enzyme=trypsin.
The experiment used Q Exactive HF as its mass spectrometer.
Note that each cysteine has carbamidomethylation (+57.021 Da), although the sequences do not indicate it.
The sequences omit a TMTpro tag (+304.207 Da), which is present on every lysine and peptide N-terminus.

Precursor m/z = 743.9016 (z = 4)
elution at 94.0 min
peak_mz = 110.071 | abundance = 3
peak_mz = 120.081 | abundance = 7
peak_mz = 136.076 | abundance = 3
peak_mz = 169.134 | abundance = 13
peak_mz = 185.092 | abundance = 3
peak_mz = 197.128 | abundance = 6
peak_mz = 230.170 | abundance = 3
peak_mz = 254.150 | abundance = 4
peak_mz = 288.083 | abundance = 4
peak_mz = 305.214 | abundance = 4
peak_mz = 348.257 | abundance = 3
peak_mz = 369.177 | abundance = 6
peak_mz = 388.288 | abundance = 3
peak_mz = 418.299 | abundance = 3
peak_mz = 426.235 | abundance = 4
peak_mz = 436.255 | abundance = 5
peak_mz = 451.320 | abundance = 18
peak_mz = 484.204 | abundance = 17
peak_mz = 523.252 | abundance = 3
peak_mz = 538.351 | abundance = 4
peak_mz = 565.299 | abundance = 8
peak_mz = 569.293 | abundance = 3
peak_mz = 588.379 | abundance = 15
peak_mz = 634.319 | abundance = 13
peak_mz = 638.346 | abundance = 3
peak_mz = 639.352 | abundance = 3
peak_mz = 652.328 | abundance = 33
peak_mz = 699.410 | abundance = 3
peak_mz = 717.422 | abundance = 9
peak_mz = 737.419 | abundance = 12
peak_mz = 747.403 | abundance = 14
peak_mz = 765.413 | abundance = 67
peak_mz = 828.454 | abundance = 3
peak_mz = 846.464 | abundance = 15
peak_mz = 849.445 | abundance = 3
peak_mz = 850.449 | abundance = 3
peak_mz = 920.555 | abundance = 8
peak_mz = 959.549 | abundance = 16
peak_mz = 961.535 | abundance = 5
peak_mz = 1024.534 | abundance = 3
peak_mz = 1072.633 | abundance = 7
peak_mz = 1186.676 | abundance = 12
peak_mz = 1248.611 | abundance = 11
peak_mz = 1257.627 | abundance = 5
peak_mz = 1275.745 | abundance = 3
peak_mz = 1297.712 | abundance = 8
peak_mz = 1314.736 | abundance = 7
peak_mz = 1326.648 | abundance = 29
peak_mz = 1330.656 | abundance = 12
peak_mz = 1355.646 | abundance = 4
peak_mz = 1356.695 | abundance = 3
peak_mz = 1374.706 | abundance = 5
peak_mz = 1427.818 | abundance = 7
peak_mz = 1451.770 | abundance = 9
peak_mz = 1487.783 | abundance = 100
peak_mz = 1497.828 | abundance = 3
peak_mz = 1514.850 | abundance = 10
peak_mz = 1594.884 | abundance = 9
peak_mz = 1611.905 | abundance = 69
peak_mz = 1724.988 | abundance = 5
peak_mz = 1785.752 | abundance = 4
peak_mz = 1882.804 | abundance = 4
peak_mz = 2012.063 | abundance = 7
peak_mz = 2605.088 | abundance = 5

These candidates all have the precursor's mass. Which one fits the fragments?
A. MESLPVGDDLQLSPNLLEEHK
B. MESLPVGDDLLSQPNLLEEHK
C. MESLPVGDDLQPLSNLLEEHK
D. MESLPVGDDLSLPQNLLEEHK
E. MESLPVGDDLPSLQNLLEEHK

Option E: MESLPVGDDLPSLQNLLEEHK. Looking at matched b and y ions, we get 16 for A, 16 for B, 16 for C, 17 for D and 19 for E.

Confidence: 0.99
Fragment ions: 110.071: imm(H); 169.134: internal PV-28; 185.092: internal PS; 197.128: internal PV; 254.150: internal PVG; 288.083: internal GDD; 305.214: whole tag; 369.177: internal PVGD; 426.235: internal PSLQ; 436.255: b1; 451.320: y1; 484.204: internal PVGDD; 565.299: b2; 588.379: y2; 634.319: b3-18; 652.328: b3; 699.410: y3-18; 717.422: y3; 737.419: a4; 747.403: b4-18; 765.413: b4; 828.454: y4-18; 846.464: y4; 959.549: y5; 961.535: b6; 1072.633: y6; 1186.676: y7; 1248.611: b9; 1297.712: y8-17; 1314.736: y8; 1427.818: y9; 1497.828: y10-17; 1514.850: y10; 1594.884: y11-17; 1611.905: y11; 1724.988: y12; 2012.063: y15